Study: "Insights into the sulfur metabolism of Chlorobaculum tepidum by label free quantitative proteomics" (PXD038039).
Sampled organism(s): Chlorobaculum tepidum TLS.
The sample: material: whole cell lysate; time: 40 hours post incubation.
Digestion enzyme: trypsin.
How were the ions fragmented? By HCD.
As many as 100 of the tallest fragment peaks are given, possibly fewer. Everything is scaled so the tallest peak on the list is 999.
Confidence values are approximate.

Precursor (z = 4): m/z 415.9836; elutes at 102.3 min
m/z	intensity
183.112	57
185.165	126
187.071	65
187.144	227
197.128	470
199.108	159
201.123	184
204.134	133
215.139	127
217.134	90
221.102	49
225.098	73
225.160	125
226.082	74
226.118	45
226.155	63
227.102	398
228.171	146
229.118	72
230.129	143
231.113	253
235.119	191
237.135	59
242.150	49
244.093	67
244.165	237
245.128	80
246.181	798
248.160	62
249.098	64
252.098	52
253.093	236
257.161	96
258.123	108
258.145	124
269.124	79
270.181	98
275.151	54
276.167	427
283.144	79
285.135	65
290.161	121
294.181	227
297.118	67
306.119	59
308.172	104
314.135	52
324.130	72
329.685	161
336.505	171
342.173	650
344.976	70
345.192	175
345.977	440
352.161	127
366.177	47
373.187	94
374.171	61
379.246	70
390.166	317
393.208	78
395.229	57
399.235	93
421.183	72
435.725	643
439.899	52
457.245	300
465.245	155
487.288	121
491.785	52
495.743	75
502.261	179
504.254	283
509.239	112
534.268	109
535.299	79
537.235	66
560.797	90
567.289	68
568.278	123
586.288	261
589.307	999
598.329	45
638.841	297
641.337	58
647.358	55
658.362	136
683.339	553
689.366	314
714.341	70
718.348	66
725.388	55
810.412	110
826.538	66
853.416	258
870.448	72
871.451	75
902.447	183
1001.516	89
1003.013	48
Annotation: 258.145: TVG internal, 270.181: VGI internal, 276.167: y2, 308.172: GIH internal, 329.685: y5²⁺, 336.505: y8³⁺, 393.208: y10³⁺, 435.725: y7²⁺, 495.743: y8-NH3²⁺, 502.261: y4, 504.254: y8²⁺, 535.299: y14³⁺, 560.797: y9²⁺, 589.307: y10²⁺, 638.841: y11²⁺, 641.337: y5-NH3, 658.362: y5, 689.366: y12²⁺, 853.416: y7-NH3, 870.448: y7, 871.451: y7+i
Peptide: GLITVGIHPDRPETR
Certainty: confident
Modifications: none
Formula: C72H121N23O22
Error: -0.2 ppm
Intensity explained: 30%
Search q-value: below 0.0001
Taxon: Chlorobaculum tepidum
Residues whose order the peaks leave open: P9-D10, P12-E13, T14-R15
Probably co-isolated: DAPHLLIATAPK, 3+, precursor 416.24. Ions: 187.071: b2, 244.165: y2, 421.183: b4, 487.288: y5, 534.268: b5, 826.538: y8